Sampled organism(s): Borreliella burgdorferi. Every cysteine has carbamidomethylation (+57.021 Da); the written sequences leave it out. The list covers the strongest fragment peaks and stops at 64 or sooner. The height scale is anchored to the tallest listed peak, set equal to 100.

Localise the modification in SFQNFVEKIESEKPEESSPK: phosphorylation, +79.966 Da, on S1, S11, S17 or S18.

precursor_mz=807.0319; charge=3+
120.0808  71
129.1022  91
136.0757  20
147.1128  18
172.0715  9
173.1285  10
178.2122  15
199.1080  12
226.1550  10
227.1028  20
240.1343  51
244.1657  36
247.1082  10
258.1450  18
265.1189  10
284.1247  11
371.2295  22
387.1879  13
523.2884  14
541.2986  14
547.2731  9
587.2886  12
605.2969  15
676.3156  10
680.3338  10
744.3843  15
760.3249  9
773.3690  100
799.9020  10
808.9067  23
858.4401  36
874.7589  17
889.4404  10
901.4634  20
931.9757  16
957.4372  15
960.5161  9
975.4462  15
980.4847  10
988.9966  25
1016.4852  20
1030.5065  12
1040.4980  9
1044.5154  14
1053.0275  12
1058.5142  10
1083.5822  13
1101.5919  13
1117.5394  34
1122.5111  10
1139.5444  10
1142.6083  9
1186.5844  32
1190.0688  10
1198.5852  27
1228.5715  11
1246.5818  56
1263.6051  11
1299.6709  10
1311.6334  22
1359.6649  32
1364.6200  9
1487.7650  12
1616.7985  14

y15^2 at 858.4401, y11 at 1246.5818 and y12 at 1359.6649 can be matched with the modification on S1, but not with it on S11. S1, not S17, is consistent with y7 at 773.3690, y15^2 at 858.4401 and y11 at 1246.5818. Modification at S1 explains y7 at 773.3690, y15^2 at 858.4401 and y11 at 1246.5818; modification at S18 does not. The modified residue is S1: S[+79.9663]FQNFVEKIESEKPEESSPK.

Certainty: confident
Marked peaks:
120.0808,immonium F
129.1022,y1-18
147.1128,y1
199.1080,int PE-28
226.1550,y2-18
227.1028,int PE
240.1343,int EK-18
244.1657,y2
258.1450,int EK
371.2295,int EKI
387.1879,y7^2
547.2731,y5
676.3156,y6
680.3338,y12^2
744.3843,y13^2
773.3690,y7
799.9020,y14-18^2
808.9067,y14^2
858.4401,y15^2
901.4634,y8
931.9757,y16^2
980.4847,y17-17^2
988.9966,y17^2
1030.5065,y9
1044.5154,y18-17^2
1053.0275,y18^2
1117.5394,y10
1228.5715,y11-18
1246.5818,y11
1359.6649,y12
1487.7650,y13
1616.7985,y14